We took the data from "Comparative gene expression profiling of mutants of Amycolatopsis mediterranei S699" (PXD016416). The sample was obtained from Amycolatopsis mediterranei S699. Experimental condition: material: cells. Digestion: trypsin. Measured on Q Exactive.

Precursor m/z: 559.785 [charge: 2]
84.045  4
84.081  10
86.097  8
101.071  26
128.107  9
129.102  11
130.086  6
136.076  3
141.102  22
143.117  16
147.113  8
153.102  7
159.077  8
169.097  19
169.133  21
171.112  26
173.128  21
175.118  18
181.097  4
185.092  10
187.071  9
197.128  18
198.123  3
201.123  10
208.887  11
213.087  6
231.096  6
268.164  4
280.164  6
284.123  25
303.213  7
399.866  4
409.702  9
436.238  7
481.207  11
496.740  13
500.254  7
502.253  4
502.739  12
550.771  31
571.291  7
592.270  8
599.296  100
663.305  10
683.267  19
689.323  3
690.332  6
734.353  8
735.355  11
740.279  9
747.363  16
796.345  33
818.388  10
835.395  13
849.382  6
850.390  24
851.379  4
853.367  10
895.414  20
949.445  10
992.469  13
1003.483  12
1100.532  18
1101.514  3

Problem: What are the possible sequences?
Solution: VAVDYASHTR, very high, 99%

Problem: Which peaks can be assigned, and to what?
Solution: imm(Y) at 136.08; a2 at 143.12; b2-H2O at 153.10; b2 at 171.11; y1 at 175.12; y4 at 500.25; prec-H2O^2 at 550.77; y5 at 571.29; y6 at 734.35; y7 at 849.38

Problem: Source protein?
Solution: 6-deoxyerythronolide-B synthase (RAM_03160, A0A9R0NR59), residues 747 to 756 (not unique: other genes encoding it, 4).